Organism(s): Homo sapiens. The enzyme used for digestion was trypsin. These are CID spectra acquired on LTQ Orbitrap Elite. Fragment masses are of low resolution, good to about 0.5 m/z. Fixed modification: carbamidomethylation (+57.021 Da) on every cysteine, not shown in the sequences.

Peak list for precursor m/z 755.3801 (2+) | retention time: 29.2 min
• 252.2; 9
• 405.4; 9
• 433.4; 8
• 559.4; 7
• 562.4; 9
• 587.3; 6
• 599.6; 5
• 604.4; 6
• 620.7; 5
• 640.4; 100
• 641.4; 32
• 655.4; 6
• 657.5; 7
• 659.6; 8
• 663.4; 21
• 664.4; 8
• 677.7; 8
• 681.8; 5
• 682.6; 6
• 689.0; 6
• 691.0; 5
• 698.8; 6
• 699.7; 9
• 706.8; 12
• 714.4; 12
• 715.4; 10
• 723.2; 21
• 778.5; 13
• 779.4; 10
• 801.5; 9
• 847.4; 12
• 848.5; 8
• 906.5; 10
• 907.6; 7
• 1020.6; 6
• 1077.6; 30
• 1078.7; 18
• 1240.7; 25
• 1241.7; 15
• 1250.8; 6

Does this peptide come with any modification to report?
No, nothing to report.

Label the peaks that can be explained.
y5	562.4
y6	663.4
y7	778.5
y8	906.5
y9	1020.6
y10	1077.6
y11	1240.7
y12^2	677.7
b3	433.4
b5	604.4
b7	847.4
b11	1250.8
b2-H2O	252.2
b5-NH3	587.3
b6-H2O	714.4
a3	405.4
y6 iso1	664.4
b7 iso1	848.5
y8 iso1	907.6
y10 iso1	1078.7
y11 iso1	1241.7

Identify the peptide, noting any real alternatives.
1. RIYGNQDTSSQLK (0.90)

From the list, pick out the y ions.
y5, y6, y7, y8, y9, y10, y11 and y12.

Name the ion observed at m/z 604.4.
Ion: b5. m/z: 604.4. Corresponds to the first 5 residues (RIYGN), charge 1+.

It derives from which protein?
Inter-alpha-trypsin inhibitor heavy chain H2 (ITIH2, P19823), residues 475 to 487.

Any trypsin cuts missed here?
Cleavage did not occur after R1; the total is 1.